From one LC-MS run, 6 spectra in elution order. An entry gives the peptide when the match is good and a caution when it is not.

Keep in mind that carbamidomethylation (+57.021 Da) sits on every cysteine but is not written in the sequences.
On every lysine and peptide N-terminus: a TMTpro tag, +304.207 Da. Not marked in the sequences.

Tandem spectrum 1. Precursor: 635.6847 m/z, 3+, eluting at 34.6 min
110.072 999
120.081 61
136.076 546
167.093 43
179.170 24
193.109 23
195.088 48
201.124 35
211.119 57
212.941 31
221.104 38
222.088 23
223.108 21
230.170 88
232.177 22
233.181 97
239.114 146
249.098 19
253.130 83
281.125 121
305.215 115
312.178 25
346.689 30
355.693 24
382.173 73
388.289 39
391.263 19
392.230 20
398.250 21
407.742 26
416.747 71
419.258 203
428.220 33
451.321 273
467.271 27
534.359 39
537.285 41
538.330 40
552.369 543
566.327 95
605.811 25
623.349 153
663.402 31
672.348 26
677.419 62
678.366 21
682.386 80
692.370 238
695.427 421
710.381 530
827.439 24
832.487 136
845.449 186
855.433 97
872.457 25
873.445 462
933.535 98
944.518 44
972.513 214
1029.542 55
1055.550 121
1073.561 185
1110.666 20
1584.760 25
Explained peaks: y1 (451.321); y2 (552.369); y3 (695.427); y4 (832.487); y4^2+ (416.747); y5 (933.535); y5^2+ (467.271); b1 (419.258); b2 (566.327); b3 (623.349); b4 (710.381); b5 (873.445); b6 (972.513); b7 (1073.561); b8^2+ (605.811); y2-18 (534.359); y3-18 (677.419); y4-18^2+ (407.742); b4-18 (692.370); b5-18 (855.433); b7-18 (1055.550); a1 (391.263); a2 (538.330); a4 (682.386); a5 (845.449); a6 (944.518); int(VT) (201.124); int(TH-28) (211.119); int(TH-18) (221.104); int(TH) (239.114); int(HE[Methyl]-28) (253.130); int(HE[Methyl]) (281.125); int(THE[Methyl]) (382.173); immonium H (110.072); immonium F (120.081); immonium Y (136.076); tag ion (305.215)
Interpretation: NFGSYVTHE[Methyl]TK (very likely)
Precursor mass error: +1.8 ppm | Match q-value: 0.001

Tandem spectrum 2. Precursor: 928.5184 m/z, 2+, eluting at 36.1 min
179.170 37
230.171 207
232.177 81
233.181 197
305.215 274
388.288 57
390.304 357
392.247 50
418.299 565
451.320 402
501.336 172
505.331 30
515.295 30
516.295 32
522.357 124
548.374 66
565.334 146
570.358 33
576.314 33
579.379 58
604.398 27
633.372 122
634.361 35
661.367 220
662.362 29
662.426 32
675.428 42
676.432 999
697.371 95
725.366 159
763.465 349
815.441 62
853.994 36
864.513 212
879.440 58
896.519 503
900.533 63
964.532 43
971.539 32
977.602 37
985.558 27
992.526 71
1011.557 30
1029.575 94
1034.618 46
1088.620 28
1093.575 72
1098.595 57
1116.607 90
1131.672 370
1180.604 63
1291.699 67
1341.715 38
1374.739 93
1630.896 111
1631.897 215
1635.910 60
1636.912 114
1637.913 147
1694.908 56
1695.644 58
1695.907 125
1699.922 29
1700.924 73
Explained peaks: y1 (451.320); y2 (522.357); y3 (579.379); y4 (676.432); y5 (763.465); y6 (864.513); y7 (977.602); y8 (1034.618); y9 (1131.672); y10 (1291.699); b1 (418.299); b2 (565.334); b3 (725.366); b5 (879.440); b6 (992.526); b7 (1093.575); b8 (1180.604); y2-17 (505.331); y11-64 (1374.739); b2-64 (501.336); b3-64 (661.367); b5-64 (815.441); b7-64 (1029.575); b8-64 (1116.607); b11-64 (1341.715); a1 (390.304); a3 (697.371); a6 (964.532); precursor-64^2+ (896.519); tag ion (305.215)
Interpretation: IM[Oxidation]CPGLTSPGAK (near certain)
Precursor mass error: +1.6 ppm | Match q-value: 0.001

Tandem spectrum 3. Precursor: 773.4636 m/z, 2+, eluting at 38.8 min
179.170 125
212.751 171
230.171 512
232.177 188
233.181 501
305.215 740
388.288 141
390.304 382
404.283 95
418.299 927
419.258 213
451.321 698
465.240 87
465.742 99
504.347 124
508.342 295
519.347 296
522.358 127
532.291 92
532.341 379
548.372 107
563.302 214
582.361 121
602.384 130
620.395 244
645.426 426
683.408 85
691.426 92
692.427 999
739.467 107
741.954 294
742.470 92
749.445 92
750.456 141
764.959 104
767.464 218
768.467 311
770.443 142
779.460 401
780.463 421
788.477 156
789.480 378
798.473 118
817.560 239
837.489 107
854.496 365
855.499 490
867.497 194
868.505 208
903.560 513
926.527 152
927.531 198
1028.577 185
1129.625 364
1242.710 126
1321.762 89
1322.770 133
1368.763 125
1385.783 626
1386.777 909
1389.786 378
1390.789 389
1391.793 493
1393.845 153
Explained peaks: y1 (451.321); y2 (508.342); y4 (692.427); y5 (779.460); y6 (926.527); b1 (418.299); b2 (519.347); b3 (620.395); b4 (767.464); b5 (854.496); b3-18 (602.384); a1 (390.304); a4 (739.467); tag ion (305.215)
Interpretation: LTTFSPSGK (near certain)
Precursor mass error: +4.3 ppm | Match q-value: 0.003 | Source protein: Proteasome subunit alpha type-2 (PSMA2, P25787) | Organism: Homo sapiens

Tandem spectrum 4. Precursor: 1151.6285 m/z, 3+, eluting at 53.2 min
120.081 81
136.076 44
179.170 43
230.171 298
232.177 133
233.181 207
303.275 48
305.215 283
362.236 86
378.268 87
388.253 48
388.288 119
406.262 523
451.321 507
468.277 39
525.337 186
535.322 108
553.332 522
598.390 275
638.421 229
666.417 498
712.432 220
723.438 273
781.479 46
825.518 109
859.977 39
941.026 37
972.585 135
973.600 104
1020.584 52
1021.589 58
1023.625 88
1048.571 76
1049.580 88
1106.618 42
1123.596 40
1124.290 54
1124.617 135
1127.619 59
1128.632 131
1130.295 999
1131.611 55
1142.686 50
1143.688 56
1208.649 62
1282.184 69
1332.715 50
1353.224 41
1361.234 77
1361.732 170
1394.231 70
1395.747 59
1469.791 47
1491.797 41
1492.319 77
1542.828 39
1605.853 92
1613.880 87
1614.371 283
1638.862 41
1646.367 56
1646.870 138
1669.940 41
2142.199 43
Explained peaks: y1 (451.321); y2 (598.390); y3 (712.432); y4 (825.518); y5 (972.585); y7 (1142.686); b1 (406.262); b2 (553.332); b3 (666.417); b4 (723.438); b8 (1048.571); b2-18 (535.322); b9-64 (1131.611); a1 (378.268); a2 (525.337); a3 (638.421); a8 (1020.584); immonium F (120.081); immonium Y (136.076); tag ion (305.215); a8 iso1 (1021.589); b8 iso1 (1049.580); y7 iso1 (1143.688)
Interpretation: TFIGPGGNM[Oxidation]PGYLRPETAQGIFLNFK via the M+3 peak (likely); alternatively TFIGPGGNM[Oxidation]PGYLRPETAQ[Deamidated]GIFLNFK via the M+2 peak (long shot)
The extra dalton could be deamidation or an isotope peak.
Source protein: Glycine--tRNA ligase (GARS1, P41250) | Organism: Homo sapiens

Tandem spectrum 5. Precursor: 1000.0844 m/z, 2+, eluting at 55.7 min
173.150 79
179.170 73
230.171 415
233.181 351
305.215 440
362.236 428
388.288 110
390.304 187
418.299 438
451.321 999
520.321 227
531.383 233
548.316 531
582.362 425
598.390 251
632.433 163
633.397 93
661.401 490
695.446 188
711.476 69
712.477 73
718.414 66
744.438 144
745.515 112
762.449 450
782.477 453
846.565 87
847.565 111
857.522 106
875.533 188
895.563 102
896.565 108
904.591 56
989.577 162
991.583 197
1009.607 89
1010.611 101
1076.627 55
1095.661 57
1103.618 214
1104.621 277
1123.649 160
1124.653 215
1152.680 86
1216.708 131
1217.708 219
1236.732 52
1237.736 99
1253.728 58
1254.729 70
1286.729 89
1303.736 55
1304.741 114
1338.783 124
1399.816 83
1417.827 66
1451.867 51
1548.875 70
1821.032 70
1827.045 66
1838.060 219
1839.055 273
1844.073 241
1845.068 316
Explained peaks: y1 (451.321); y2 (582.362); y3 (695.446); y4 (782.477); y5 (895.563); y6 (1009.607); y7 (1123.649); y8 (1236.732); b1 (362.236); b2 (548.316); b3 (661.401); b4 (762.449); b5 (875.533); b6 (989.577); b7 (1103.618); b8 (1216.708); b9 (1303.736); b4-18 (744.438); b5-18 (857.522); a2 (520.321); tag ion (305.215); y5 iso1 (896.565); y6 iso1 (1010.611); b7 iso1 (1104.621); y7 iso1 (1124.653); b8 iso1 (1217.708); y8 iso1 (1237.736); b9 iso1 (1304.741)
Interpretation: GWLTINNISLMK via the M+1 peak (likely); alternatively GWLTINN[Deamidated]ISLMK (long shot)
The extra dalton could be deamidation or an isotope peak.
Source protein: Dynamin-2 (DNM2, P50570) | Organism: Homo sapiens

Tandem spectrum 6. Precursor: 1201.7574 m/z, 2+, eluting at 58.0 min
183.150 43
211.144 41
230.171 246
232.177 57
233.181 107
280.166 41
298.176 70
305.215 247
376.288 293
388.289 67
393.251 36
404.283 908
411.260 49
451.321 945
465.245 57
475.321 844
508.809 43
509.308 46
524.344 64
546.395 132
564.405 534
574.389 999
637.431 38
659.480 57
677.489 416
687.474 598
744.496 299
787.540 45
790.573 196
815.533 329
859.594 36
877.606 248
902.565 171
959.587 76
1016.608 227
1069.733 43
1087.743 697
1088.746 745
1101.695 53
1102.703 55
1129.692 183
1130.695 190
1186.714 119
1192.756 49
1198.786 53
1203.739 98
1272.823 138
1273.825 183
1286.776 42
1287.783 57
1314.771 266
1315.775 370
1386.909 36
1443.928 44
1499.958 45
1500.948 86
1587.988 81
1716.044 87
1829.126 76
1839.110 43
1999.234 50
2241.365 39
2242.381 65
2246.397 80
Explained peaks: y1 (451.321); y2 (564.405); y3 (677.489); y4 (790.573); y5 (877.606); y7 (1087.743); y12 (1500.948); y16 (1829.126); y18 (1999.234); b1 (404.283); b2 (475.321); b3 (574.389); b4 (687.474); b5 (744.496); b6 (815.533); b7 (902.565); b8 (959.587); b9 (1016.608); b10 (1129.692); b11 (1186.714); b17 (1839.110); y3-18 (659.480); y5-18 (859.594); y7-18 (1069.733); y8-18 (1198.786); a1 (376.288); a3 (546.395); a6 (787.540); a10 (1101.695); int(PL-28) (183.150); int(PL) (211.144); int(PLS-18) (280.166); int(PLS) (298.176); int(PLSL) (411.260); int(PLSLL) (524.344); int(PLSLLL) (637.431); tag ion (305.215); y7 iso1 (1088.746); a10 iso1 (1102.703); b10 iso1 (1130.695)
Interpretation: VAVLGASGGIGQ[Deamidated]PLSLLLK (likely); alternatively VAVLGASGGIGQPLSLLLK via the M+1 peak (long shot)
The extra dalton could be deamidation or an isotope peak.
Source protein: Malate dehydrogenase, mitochondrial (MDH2, P40926) | Organism: Homo sapiens

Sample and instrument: Sample: Homo sapiens. The sample: material: cells; health: childhood B cell precursor acute lymphoblastic leukemia; extract: soluble protein after heat treatment; fraction: 56. The proteins were cleaved with trypsin. Which instrument and fragmentation? Q Exactive HF and HCD.